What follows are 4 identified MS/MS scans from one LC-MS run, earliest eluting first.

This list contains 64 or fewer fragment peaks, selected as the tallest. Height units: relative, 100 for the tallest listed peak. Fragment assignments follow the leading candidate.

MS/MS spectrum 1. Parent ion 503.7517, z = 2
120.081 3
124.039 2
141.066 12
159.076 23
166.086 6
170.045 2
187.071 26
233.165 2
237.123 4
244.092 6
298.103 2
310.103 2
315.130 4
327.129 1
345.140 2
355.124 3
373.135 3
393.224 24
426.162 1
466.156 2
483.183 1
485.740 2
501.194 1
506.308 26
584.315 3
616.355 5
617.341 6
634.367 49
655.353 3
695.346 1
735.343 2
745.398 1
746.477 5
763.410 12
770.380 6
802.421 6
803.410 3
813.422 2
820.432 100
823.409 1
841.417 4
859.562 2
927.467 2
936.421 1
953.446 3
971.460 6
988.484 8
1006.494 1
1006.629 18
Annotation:
166.086: y1 +F
237.123: y2 +A
393.224: y3 +R
506.308: y4 +I
634.367: y5 +Q
763.410: y6 +E
820.432: y7 +G
187.071: b2 +GE
244.092: b3 +G
373.135: b4 +E
501.194: b5 +Q
770.380: b7 +IR
841.417: b8 +A
617.341: y5-NH3
745.398: y6-H2O
802.421: y7-H2O
803.410: y7-NH3
355.124: b4-H2O
483.183: b5-H2O
823.409: b8-H2O
159.076: a2
345.140: a4
813.422: a8
1006.494: precursor
315.130: int. GEQ
120.081: Imm-F
Peptide matches: {"GEGEQIRAF": "near certain"}
Intensity explained: 79%; Source protein: Zinc finger protein Helios (IKZF2, Q9UKS7); Order not shown by the fragments: G1-E2

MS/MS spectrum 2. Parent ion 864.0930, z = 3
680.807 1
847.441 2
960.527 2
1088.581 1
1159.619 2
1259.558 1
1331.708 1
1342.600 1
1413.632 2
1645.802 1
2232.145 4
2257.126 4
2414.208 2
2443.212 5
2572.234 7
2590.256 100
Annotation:
847.441: y6
960.527: y7 +I
1088.581: y8 +Q
1159.619: y9 +A
1331.708: y11 +TA
2232.145: y19
1259.558: b11
680.807: b12 2+ +T
2257.126: b20
2443.212: b21 +W
1342.600: b12-H2O
1413.632: b13-H2O
2590.256: precursor
Peptide matches: {"NEDLRSWTAADTAAQITQRKWE": "very likely"}
Intensity explained: 93%; Source protein: HLA class I histocompatibility antigen, B alpha chain (HLA-B, P01889); Order not shown by the fragments: N1-D3, L4-D11, T17-K20

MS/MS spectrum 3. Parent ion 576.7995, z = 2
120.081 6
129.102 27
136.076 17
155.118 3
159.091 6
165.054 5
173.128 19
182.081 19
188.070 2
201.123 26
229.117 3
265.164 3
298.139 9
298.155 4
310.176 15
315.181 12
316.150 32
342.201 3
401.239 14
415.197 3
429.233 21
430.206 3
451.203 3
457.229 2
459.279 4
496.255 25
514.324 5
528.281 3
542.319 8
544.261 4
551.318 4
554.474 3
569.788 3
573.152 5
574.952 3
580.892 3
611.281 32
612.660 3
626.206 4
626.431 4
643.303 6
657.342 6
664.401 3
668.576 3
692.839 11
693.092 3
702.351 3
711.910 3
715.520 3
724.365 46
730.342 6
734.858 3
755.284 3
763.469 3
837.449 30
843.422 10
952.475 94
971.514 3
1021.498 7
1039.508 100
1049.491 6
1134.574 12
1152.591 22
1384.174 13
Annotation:
182.081: y1 +Y
310.176: y2 +K
496.255: y3 +W
611.281: y4 +D
724.365: y5 +L
837.449: y6 +L
952.475: y7 +D
1039.508: y8 +S
201.123: b2 +LS
316.150: b3 +D
429.233: b4 +L
542.319: b5 +L
657.342: b6 +D
843.422: b7 +W
971.514: b8 +K
1021.498: y8-H2O
298.139: b3-H2O
173.128: a2
401.239: a4
514.324: a5
1152.591: precursor
229.117: int. DL
315.181: int. WK
342.201: int. DLL
415.197: int. LDW
430.206: int. DWK
457.229: int. DLLD
528.281: int. LLDW
136.076: Imm-Y
159.091: Imm-W
Peptide matches: {"LSDLLDWKY": "near certain"}
Intensity explained: 78%; Source protein: Glycogen [starch] synthase, muscle (GYS1, P13807); Order not shown by the fragments: none

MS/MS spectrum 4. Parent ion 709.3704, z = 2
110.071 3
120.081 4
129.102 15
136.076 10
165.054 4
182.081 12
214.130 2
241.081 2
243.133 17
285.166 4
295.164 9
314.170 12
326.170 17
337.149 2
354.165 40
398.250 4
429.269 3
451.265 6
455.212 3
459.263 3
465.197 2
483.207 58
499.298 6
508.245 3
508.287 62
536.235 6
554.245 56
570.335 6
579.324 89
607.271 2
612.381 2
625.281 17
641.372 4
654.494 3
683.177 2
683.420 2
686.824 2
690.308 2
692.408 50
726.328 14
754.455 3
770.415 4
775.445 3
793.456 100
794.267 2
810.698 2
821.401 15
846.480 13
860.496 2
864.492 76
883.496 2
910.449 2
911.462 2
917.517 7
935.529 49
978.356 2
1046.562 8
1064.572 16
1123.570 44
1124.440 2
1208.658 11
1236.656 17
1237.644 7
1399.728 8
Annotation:
182.081: y1 +Y
295.164: y2 +L
451.265: y3 +R
508.287: y4 +G
579.324: y5 +A
692.408: y6 +L
793.456: y7 +T
864.492: y8 +A
935.529: y9 +A
1064.572: y10 +E
241.081: b2 +[-17.0265]-QE
354.165: b3 +I
483.207: b4 +E
554.245: b5 +A
625.281: b6 +A
726.328: b7 +T
910.449: b9 +LA
1123.570: b11 +GR
1236.656: b12 +L
775.445: y7-H2O
846.480: y8-H2O
917.517: y9-H2O
459.263: y9-H2O 2+
1046.562: y10-H2O
465.197: b4-H2O
536.235: b5-H2O
607.271: b6-H2O
821.401: b8-H2O
326.170: a3
455.212: a4
1208.658: a12
214.130: int. GR
243.133: int. EI
285.166: int. AGR
314.170: int. IEA
398.250: int. LAGR
136.076: Imm-Y
Peptide matches: {"[-17.0265]-QEIEAATLAGRLY": "near certain"}
Intensity explained: 90%; Source protein: Smoothelin (SMTN, P53814); Order not shown by the fragments: Q1-E2

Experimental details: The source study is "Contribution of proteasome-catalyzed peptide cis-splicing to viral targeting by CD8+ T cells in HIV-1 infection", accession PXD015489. Organism(s): Homo sapiens. Conditions of this sample: strain: C8166; material: T cell line cells; treatment: uninfected; extract: HLA class I-bound peptides (W6/32 immunoprecipitation). Data were acquired on peptides that had not been treated with a protease. Acquisition was done on Orbitrap Fusion Lumos.